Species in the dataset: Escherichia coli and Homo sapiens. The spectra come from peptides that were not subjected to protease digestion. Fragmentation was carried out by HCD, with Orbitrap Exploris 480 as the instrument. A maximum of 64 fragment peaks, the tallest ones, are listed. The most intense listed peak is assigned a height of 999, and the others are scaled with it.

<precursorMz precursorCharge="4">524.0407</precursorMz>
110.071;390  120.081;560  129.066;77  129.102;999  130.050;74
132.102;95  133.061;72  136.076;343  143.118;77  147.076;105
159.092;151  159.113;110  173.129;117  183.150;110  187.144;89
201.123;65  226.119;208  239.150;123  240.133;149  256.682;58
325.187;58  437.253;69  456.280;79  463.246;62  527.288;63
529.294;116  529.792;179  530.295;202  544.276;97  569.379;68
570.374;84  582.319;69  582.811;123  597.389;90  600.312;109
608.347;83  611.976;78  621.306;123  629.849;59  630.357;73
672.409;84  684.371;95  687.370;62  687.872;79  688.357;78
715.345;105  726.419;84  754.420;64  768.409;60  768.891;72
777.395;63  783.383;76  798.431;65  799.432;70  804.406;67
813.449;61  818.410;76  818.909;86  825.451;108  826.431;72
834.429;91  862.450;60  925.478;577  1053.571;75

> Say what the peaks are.
| m/z | ion |
|---|---|
| 437.253 | y3+ +YRV |
| 600.312 | y4+ +Y |
| 715.345 | y5+ +D |
| 925.478 | y7+ +PL |
| 463.246 | y7++ |
| 1053.571 | y8+ +K |
| 527.288 | y8++ |
| 684.371 | y11++ +SVQ |
| 777.395 | y13++ +GE |
| 862.450 | y15++ +AV |
| 129.066 | b2+ +AG |
| 726.419 | b8+ |
| 813.449 | b9+ +S |
| 582.319 | y9-H2O++ |
| 582.811 | y9-NH3++ |
| 768.409 | y13-H2O++ |
| 768.891 | y13-NH3++ |
| 818.410 | y14-NH3++ |
| 136.076 | imm Y |
| 818.909 | y14-NH3++ M+1 |

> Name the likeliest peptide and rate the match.
AGLKAVGESVQKPLDYYRV [0.99]